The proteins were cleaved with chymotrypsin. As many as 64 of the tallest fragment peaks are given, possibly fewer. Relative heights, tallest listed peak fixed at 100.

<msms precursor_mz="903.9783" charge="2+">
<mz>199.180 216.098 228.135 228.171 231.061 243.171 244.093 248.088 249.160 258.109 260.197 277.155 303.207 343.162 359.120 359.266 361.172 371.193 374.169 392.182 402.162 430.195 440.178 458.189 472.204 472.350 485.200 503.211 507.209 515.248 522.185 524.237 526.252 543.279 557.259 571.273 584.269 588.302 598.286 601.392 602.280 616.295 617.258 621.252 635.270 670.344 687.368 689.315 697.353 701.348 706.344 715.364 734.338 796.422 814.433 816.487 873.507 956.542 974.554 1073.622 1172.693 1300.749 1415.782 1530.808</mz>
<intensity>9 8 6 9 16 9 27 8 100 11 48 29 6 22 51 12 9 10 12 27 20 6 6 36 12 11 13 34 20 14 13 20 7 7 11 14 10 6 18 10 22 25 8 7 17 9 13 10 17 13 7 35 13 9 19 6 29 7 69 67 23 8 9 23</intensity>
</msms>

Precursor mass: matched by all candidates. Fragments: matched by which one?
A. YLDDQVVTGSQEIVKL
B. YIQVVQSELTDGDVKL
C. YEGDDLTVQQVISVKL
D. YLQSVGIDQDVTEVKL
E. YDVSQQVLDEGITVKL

It is A, YLDDQVVTGSQEIVKL. Ion types: b and y; matched: 17 for A, 4 for B, 2 for C, 4 for D and 2 for E.

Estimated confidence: 99%
Fragment matches:
ion	m/z
y2	260.197
y3	359.266
y4	472.350
y5	601.392
y7	816.487
y8	873.507
y9	974.554
y10	1073.622
y11	1172.693
y12	1300.749
y13	1415.782
y14	1530.808
b2	277.155
b3	392.182
b4	507.209
b5	635.270
b6	734.338
y2-NH3	243.171
y9-H2O	956.542
b3-H2O	374.169
b5-H2O	617.258
a2	249.160
a6	706.344
int. SQ	216.098
int. QV	228.135
int. VK	228.171
int. DD	231.061
int. DQ	244.093
int. QE	258.109
int. DQV	343.162
int. DDQ	359.120
int. QEI	371.193
int. GSQE	402.162
int. DDQV	458.189
int. LDDQ	472.204